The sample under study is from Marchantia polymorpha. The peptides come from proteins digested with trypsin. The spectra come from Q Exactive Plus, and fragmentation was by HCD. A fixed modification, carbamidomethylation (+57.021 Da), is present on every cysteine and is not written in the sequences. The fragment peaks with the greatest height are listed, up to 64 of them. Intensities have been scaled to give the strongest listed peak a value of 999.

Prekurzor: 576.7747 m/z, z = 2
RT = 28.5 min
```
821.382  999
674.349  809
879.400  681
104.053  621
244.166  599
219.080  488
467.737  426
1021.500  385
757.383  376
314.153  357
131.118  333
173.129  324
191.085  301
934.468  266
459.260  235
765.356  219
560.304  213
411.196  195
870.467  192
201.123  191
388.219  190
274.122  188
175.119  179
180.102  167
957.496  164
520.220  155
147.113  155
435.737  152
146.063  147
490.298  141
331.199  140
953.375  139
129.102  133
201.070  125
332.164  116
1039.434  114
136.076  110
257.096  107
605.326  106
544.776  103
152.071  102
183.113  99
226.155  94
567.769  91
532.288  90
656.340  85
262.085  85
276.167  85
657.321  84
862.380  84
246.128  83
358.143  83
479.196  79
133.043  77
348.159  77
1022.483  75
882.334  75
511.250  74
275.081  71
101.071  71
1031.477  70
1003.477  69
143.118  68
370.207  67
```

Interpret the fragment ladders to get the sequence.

The precursor ion (m/z 576.7747, charge 2+) has a neutral mass of 1151.535 Da.

The y series is read from the C-terminus and starts from water plus a proton (19.018):
y1 147.113: +128.095 = K
y2 244.166: +97.053 = P
y3 331.199: +87.033 = S
y4 388.219: +57.020 = G
y5 459.260: +71.041 = A
y6 560.304: +101.044 = T
y7 674.349: +114.045 = N
y8 821.382: +147.033 = M(+15.99)
y9 934.468: +113.086 = L/I
y10 1021.500: +87.032 = S
Last y ion to whole peptide (MH+): 131.04 = M

b series, read from the N-terminus, beginning at a proton (1.007):
b2 219.080: +218.073 = a gap that could be A + M(+15.99), or M + S
b3 332.164: +113.084 = L/I
b4 479.196: +147.032 = M(+15.99)

Peptide matched to the spectrum: MSIM(ox)NTAGSPK, computed mass 1151.531 Da. The masses do not tell L from I, so that choice is not read from the ladders.

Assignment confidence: 0.99
What each peak is: y8 (821.382), y7 (674.349), imm M (104.053), y2 (244.166), b2 (219.080), y9(2+) (467.737), y10 (1021.500), y8-CH4SO (757.383), b3-H2O (314.153), int SI-CO (173.129), a2 (191.085), y9 (934.468), y5 (459.260), y6 (560.304), y8(2+) (411.196), y9-CH4SO (870.467), int SI (201.123), y4 (388.219), y10-CH4SO (957.496), y1 (147.113), y9-CH4SO(2+) (435.737), y3 (331.199), y1-H2O (129.102), b2-H2O (201.070), b3 (332.164), p-CH4SO(2+) (544.776), int SI-H2O (183.113), y2-H2O (226.155), p-H2O(2+) (567.769), y7-H2O (656.340), int M(ox)N (262.085), y7-NH3 (657.321), b4 (479.196), int SIM(ox) (348.159), y10(2+) (511.250), y4-H2O (370.207)
Further peaks fit a co-eluting peptide: LCNCDTLTR (2+, m/z 576.76): y1 (175.119), b2 (274.122), y2 (276.167), y4 (490.298), y5 (605.326), y6 (765.356), y7 (879.400), y8 (1039.434)